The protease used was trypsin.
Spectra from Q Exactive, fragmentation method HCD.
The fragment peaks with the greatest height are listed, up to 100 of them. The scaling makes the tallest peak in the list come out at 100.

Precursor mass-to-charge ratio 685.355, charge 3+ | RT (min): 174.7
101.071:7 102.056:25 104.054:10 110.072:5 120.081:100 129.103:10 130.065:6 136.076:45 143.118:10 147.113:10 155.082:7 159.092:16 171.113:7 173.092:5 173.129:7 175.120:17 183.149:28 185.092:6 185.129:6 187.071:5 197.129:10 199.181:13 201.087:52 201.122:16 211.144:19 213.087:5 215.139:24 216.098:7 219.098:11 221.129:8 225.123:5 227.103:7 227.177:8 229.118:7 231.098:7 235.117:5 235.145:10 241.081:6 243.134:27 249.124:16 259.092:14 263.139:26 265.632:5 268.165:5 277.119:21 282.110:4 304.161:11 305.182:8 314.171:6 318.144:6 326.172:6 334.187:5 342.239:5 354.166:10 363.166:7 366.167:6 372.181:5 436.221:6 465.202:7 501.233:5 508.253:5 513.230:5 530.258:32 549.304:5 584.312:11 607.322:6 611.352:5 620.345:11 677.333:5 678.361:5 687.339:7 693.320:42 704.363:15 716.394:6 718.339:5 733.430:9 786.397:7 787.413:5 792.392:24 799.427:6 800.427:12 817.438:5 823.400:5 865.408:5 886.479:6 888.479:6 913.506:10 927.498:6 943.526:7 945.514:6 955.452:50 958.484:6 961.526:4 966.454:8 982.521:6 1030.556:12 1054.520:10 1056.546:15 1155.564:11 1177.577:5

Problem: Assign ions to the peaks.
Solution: 120.081 is imm(F), 955.452 is y7+, 136.076 is imm(Y), 693.320 is y5+, 530.258 is y4+, 102.056 is a1+, 792.392 is y6+, 175.120 is y1+, 259.092 is b2+, 1155.564 is y9+, 304.161 is y2+, 354.166 is b3-H2O+, 1054.520 is y8+, 786.397 is b7+, 231.098 is a2+, 241.081 is b2-H2O+, 982.521 is b9-H2O+, 513.230 is y4-NH3+, 372.181 is b3+, 501.233 is b4-H2O+, 265.632 is y4++, 268.165 is internal GPI

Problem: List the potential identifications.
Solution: {"EEIFGPILTVYVYPEER": "99%"}
Likely interfering peptide: ADC(+57.02)TITM(+15.99)ADTDLLALMTGK (3+, m/z 686.32): 147.113 is y1+, 187.071 is b2+, 305.182 is y3+, 436.221 is y4+, 549.304 is y5+, 620.345 is y6+, 733.430 is y7+